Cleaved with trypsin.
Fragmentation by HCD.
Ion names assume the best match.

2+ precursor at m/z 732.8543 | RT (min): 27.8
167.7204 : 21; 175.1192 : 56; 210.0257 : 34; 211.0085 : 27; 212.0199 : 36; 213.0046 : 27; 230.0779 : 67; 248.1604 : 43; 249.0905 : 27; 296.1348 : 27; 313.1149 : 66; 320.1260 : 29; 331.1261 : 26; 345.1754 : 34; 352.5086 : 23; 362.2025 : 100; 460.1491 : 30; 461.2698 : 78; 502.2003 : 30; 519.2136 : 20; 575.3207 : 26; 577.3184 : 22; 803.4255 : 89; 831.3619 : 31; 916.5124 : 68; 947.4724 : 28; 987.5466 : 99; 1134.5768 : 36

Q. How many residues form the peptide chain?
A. A total of 13 residues.

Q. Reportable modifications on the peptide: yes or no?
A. Yes. The peptide carries the following: oxidation on M4.

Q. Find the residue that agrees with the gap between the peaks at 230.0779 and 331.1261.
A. gap=101.0482; residue=threonine (T); residue mass=101.0477

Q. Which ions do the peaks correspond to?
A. 230.0779 [b2], 248.1604 [y2], 249.0905 [internal TM(+15.99)], 313.1149 [b3-H2O], 320.1260 [internal TM(+15.99)A], 331.1261 [b3], 345.1754 [y3-NH3], 362.2025 [y3], 460.1491 [b4-H2O], 461.2698 [y4], 803.4255 [y7], 916.5124 [y8], 987.5466 [y9], 1134.5768 [y10]

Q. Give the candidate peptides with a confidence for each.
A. DNTM(+15.99)AIDNIVNTK, probability 99%

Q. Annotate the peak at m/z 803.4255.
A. The ion y7 gives the peak at m/z 803.4255; it corresponds to the last 7 residues (DNIVNTK), charge 1+.

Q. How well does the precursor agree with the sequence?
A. m/z (calc) = 732.8536; error = +1.0 ppm.

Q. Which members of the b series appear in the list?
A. b2 and b3.